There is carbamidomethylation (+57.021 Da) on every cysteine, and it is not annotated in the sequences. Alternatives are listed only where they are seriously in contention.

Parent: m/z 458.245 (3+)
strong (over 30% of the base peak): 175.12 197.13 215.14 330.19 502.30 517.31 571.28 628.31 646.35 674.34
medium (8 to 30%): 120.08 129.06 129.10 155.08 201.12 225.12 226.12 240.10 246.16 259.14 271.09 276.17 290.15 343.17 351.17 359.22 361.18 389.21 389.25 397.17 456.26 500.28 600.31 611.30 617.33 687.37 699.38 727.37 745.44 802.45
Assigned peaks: y1+ = 175.12, int(LT-H2O) = 197.13, int(LT) = 215.14, y2-NH3+ = 259.14, y2+ = 276.17, b3+ = 343.17, y3+ = 389.25, b4+ = 456.26, y4-NH3+ = 500.28, y4+ = 517.31, b5+ = 571.28, a6+ = 600.31, b6+ = 628.31, y5+ = 646.35, a7+ = 699.38, b7+ = 727.37, y7+ = 802.45
Ranking:
#1 RGEIDGVEQLTR, near certain, 99%
Theoretical neutral mass: 1371.7106 Da | Matched intensity: 56% | Cleavages seen: 9 of 11 | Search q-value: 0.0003 | Source protein: Endonuclease NucS (nucS, P9WIY5) | Measured neutral mass: 1371.713 Da | Residues whose order the peaks leave open: R1-E3
Likely interfering peptide: ELGDLVDR, charge 2, m/z 458.74; its peaks: y2+ = 290.15, y3+ = 389.21, y4+ = 502.30, y5+ = 617.33, y6+ = 674.34

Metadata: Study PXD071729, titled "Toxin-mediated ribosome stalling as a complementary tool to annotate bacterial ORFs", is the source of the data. Source organism: Mycobacterium tuberculosis H37Rv. Protease for the digest: trypsin. Measurements were performed with Orbitrap Eclipse as the instrument.